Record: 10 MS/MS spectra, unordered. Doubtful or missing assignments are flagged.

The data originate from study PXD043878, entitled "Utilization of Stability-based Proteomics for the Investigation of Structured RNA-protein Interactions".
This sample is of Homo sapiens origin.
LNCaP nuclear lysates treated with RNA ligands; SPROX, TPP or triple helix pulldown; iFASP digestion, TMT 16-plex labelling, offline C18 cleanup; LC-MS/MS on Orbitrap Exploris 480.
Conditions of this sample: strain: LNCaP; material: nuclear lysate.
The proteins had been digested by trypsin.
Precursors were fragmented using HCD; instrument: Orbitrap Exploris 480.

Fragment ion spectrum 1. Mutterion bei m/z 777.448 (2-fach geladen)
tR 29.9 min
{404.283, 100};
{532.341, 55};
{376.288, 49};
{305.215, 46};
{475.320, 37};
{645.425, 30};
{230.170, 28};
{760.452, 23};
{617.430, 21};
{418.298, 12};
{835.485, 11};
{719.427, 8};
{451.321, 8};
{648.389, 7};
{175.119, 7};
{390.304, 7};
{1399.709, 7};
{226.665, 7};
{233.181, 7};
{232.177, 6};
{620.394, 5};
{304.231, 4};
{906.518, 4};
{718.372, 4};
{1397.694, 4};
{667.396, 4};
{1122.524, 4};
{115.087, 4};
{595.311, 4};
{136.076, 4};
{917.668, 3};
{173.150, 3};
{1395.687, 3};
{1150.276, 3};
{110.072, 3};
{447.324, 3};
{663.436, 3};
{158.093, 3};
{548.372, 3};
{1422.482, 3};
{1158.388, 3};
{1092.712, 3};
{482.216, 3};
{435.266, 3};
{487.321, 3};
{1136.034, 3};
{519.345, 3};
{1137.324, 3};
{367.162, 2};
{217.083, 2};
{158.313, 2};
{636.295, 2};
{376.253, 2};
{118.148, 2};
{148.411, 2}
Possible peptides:
#1 [+304.2071]-ITEAPASEK[+304.2071], probability 75%
#2 none of these, probability 25%
Annotation:
305.22 cleaved tag
390.30 a1
418.30 b1
451.32 y1
519.35 b2
620.39 a3
648.39 b3
667.40 y3
719.43 b4
835.49 y5
906.52 y6

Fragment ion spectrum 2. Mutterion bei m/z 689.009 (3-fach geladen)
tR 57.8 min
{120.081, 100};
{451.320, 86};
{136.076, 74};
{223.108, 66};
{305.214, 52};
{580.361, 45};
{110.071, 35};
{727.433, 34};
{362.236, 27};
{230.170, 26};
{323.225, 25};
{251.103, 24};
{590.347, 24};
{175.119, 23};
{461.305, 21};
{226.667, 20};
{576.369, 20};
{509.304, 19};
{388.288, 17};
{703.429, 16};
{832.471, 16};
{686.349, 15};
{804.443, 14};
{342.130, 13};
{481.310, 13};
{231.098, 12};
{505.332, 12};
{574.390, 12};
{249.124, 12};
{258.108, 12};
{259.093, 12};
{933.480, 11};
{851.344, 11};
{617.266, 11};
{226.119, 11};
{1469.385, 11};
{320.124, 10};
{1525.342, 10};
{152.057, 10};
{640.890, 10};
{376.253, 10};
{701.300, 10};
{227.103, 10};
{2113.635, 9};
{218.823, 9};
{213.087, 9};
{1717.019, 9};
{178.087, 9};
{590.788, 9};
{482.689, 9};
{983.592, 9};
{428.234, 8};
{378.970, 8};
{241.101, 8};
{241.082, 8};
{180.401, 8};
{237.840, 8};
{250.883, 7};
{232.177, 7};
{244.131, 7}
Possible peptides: no reliable match

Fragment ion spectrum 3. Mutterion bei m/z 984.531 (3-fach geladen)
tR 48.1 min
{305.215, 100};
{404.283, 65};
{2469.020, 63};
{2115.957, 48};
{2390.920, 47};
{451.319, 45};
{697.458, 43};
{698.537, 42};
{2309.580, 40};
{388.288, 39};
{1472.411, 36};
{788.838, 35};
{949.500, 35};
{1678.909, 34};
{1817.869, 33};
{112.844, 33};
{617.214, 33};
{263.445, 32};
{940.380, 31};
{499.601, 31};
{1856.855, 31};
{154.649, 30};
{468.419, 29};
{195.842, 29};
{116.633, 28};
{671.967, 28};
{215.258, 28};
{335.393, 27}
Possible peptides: no reliable match

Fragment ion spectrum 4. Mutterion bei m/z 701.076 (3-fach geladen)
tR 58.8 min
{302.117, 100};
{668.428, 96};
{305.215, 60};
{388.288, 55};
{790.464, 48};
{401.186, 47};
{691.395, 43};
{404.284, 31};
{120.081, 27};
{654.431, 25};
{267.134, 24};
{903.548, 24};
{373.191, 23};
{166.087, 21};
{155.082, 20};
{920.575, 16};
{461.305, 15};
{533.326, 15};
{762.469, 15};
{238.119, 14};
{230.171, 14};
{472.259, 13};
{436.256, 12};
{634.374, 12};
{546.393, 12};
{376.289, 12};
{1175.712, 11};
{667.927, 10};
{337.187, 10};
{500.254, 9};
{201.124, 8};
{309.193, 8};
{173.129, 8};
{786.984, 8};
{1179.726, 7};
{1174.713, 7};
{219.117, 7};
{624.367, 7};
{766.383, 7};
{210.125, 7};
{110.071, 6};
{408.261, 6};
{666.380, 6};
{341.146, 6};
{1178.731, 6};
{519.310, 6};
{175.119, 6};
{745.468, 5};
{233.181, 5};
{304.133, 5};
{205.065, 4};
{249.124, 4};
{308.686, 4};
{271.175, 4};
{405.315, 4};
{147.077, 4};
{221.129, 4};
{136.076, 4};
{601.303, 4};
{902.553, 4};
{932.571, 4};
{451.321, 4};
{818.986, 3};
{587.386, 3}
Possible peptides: unidentified

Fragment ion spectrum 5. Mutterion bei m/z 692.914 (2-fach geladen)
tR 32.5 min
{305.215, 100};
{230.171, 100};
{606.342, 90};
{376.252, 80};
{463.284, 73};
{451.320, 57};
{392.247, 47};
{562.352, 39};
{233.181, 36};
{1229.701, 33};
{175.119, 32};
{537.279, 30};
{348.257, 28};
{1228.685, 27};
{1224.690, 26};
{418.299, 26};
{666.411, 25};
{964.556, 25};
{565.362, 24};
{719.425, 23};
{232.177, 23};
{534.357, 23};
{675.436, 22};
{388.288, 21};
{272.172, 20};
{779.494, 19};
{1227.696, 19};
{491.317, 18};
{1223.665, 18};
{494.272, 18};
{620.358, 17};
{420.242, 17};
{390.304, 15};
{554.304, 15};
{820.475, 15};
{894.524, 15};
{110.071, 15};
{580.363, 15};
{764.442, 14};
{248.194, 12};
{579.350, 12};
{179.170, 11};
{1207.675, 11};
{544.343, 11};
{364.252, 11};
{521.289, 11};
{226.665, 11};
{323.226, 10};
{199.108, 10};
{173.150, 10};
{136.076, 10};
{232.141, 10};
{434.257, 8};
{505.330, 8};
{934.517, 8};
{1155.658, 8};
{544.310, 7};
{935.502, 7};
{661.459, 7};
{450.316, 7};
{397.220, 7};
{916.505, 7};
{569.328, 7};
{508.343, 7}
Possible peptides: not identified

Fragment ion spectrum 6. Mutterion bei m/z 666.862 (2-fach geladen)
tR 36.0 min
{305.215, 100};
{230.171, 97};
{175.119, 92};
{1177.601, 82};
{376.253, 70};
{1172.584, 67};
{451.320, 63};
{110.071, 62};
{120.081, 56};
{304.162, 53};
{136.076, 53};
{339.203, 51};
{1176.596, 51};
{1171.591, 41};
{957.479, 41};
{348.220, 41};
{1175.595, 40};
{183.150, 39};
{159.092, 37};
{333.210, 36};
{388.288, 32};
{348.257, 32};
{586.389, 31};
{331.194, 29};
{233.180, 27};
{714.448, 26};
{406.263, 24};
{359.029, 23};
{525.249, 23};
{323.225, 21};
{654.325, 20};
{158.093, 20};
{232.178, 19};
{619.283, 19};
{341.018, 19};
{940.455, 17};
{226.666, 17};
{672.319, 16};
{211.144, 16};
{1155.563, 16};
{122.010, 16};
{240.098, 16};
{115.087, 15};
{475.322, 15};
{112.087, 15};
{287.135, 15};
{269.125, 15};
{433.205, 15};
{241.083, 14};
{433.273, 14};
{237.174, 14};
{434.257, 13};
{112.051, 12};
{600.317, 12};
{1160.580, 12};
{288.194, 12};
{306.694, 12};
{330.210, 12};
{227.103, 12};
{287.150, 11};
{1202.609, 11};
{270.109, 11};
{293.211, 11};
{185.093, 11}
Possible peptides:
#1 [+304.2071]-APIQWEER, probability 90%
Annotation:
112.09 immonium R-NH3
158.09 y1-NH3
159.09 immonium W
175.12 y1
287.14 y2-NH3
304.16 y2
305.22 cleaved tag
339.20 PIQ internal
348.26 a1
376.25 b1
433.21 y3
586.39 b3
619.28 y4
654.33 PIQWE internal
714.45 b4
940.46 y7-NH3
957.48 y7

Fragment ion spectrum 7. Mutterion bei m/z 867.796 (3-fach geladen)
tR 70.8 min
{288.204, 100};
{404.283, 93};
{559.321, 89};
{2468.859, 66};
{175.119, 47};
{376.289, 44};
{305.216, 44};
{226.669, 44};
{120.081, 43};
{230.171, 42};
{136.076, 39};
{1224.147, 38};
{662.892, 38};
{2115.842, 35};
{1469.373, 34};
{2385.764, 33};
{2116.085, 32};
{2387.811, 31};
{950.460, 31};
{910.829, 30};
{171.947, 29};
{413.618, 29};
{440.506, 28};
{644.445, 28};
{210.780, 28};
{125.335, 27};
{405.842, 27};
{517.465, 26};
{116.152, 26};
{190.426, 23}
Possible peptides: unassigned

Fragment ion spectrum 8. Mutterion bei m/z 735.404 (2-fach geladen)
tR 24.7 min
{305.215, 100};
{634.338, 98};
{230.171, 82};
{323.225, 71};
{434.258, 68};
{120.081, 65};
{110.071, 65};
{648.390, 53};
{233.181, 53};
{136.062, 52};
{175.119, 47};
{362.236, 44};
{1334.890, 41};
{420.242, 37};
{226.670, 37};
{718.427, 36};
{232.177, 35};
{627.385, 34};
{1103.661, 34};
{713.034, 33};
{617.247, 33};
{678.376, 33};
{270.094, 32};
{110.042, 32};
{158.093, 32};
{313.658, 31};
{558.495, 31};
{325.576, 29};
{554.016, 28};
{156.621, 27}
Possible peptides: none found

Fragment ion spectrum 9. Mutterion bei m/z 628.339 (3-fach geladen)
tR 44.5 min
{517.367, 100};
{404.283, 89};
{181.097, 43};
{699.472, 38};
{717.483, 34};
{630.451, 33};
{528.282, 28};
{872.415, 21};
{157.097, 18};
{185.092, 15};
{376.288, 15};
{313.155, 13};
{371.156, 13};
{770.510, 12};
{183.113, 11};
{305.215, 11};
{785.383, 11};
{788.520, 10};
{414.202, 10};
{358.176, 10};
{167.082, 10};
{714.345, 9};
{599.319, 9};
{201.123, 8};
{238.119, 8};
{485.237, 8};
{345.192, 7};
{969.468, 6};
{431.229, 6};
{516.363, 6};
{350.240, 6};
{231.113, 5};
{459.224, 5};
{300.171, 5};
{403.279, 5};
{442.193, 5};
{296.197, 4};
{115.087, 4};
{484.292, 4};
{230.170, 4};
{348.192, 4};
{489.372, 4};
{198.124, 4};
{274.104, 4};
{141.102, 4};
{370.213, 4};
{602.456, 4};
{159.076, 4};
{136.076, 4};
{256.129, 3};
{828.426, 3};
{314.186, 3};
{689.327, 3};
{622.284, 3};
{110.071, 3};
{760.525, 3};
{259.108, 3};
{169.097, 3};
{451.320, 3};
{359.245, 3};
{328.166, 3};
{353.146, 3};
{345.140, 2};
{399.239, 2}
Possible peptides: unidentified

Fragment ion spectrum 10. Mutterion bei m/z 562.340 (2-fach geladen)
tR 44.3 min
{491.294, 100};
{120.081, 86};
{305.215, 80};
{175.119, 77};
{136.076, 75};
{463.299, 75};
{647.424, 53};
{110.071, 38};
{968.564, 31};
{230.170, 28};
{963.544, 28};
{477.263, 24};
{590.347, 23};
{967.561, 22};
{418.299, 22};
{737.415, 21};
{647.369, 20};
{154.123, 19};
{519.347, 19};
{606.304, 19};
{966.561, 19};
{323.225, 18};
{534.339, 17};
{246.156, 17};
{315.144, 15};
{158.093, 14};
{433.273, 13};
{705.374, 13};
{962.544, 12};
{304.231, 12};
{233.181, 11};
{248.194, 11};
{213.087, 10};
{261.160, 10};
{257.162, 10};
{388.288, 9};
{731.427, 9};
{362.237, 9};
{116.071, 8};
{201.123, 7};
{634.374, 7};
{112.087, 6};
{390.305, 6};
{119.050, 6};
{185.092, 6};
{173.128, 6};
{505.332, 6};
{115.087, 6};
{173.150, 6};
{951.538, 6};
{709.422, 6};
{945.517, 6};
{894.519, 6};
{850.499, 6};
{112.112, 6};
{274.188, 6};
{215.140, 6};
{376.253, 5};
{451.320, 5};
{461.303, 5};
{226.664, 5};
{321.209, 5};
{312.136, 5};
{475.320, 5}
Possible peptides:
#1 [+304.2071]-GDIFLVR, probability 80%
#2 none of these, probability 20%
Annotation:
112.09 immonium R-NH3
120.08 immonium F
158.09 y1-NH3
175.12 y1
257.16 y2-NH3
274.19 y2
305.22 cleaved tag
362.24 b1
477.26 b2
534.34 y4
590.35 b3
647.42 y5
709.42 a4
737.42 b4
850.50 b5